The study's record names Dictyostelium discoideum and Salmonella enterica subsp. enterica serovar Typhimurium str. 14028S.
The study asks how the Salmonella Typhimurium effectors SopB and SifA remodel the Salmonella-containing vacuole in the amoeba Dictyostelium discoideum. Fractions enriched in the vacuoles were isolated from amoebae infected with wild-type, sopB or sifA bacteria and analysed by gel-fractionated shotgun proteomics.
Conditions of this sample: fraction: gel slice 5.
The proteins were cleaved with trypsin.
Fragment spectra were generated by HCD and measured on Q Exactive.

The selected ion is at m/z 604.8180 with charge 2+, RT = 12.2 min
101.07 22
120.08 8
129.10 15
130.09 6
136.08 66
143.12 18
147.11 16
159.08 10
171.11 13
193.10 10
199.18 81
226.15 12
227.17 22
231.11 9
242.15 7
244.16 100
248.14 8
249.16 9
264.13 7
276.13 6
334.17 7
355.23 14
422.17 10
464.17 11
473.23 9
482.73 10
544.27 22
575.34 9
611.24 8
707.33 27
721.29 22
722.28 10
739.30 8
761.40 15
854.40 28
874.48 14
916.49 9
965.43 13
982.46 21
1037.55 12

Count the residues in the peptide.
Residues: 10.

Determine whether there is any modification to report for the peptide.
No reportable modification.

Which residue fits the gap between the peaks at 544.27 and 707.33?
With a residue mass of 163.06, tyrosine (Y) matches the gap of 163.06.

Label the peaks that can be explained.
* 147.11 = y1
* 244.16 = y2
* 473.23 = y4
* 544.27 = y5
* 707.33 = y6
* 854.40 = y7
* 982.46 = y8
* 227.17 = b2
* 355.23 = b3
* 129.10 = y1-H2O
* 130.09 = y1-NH3
* 226.15 = y2-H2O
* 965.43 = y8-NH3
* 482.73 = y8-H2O^2
* 199.18 = a2
* 242.15 = int(IQ)
* 248.14 = int(QF-CO)
* 276.13 = int(QF)
* 464.17 = int(YAND)
* 101.07 = Imm-Q
* 120.08 = Imm-F
* 136.08 = Imm-Y

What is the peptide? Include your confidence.
LIQFYANDPK
Certainty: confident, 99%
Alternatives: n/a